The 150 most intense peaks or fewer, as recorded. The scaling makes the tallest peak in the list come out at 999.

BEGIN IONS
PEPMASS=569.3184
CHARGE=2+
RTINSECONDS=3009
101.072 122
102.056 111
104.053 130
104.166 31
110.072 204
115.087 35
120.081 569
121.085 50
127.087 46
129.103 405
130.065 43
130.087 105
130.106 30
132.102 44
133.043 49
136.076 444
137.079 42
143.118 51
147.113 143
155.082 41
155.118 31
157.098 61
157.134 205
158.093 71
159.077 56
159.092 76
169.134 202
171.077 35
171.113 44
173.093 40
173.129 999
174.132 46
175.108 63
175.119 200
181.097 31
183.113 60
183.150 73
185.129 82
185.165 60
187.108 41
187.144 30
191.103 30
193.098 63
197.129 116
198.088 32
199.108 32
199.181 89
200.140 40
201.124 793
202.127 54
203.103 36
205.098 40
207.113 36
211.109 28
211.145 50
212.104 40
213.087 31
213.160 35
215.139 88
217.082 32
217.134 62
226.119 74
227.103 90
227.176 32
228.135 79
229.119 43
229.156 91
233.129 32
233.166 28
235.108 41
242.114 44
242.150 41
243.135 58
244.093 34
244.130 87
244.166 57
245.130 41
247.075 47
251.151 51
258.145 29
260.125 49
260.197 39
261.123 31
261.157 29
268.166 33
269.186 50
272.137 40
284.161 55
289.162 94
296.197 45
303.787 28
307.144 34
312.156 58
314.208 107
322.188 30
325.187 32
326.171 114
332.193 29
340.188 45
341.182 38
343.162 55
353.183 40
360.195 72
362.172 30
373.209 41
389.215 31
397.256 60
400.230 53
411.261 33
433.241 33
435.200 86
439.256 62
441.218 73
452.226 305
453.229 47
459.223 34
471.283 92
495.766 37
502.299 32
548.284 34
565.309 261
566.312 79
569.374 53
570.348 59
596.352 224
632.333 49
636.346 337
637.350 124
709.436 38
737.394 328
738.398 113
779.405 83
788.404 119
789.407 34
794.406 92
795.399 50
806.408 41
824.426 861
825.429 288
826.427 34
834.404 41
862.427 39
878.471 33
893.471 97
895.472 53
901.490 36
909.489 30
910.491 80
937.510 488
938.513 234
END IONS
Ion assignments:
- 175.119: y1 +R
- 289.162: y3 +GG
- 452.226: y4 +Y
- 565.309: y5 +I
- 636.346: y6 +A
- 737.394: y7 +T
- 824.426: y8 +S
- 937.510: y9 +L
- 201.124: b2 +SL
- 314.208: b3 +L
- 158.093: y1-NH3
- 272.137: y3-NH3
- 435.200: y4-NH3
- 548.284: y5-NH3
- 360.195: y7-H2O++
- 806.408: y8-H2O
- 183.113: b2-H2O
- 296.197: b3-H2O
- 173.129: a2
- 155.082: internal TA-H2O
- 157.134: internal AI-CO
- 173.093: internal TA
- 185.129: internal AI
- 199.181: internal LL-CO
- 227.176: internal LL
- 242.114: internal STA-H2O
- 260.125: internal STA
- 373.209: internal LSTA
- 136.076: imm. Y
- 137.079: imm. Y iso1
- 174.132: a2 iso1
- 202.127: b2 iso1
- 453.229: y4 iso1
- 566.312: y5 iso1
- 637.350: y6 iso1
- 738.398: y7 iso1
- 825.429: y8 iso1
- 826.427: y8 iso2
- 938.513: y9 iso1
Putative peptide: SLLSTAIYGGR (prob. 99%)
Chemical formula: C50H84N14O16 | Precursor mass error: +2.9 ppm | Backbone bonds with an ion: 8 of 10 | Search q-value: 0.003 | Source protein: Dynein heavy chain, cytoplasmic (LOC116299720, A0A6P8I8B9) | Residues: 4239-4249 | Measured neutral mass: 1136.622 Da | Stretches of unproven order: S1-L2

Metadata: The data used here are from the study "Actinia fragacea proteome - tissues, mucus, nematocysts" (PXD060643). Source species: Actinia fragacea. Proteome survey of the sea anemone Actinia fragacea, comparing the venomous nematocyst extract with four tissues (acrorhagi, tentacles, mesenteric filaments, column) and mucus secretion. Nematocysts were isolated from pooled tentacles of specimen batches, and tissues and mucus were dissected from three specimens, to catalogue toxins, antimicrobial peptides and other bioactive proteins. Sample conditions: extract: SDT buffer protein extract, trypsin digest. enzyme=trypsin. Instrument: Q Exactive HF, HCD.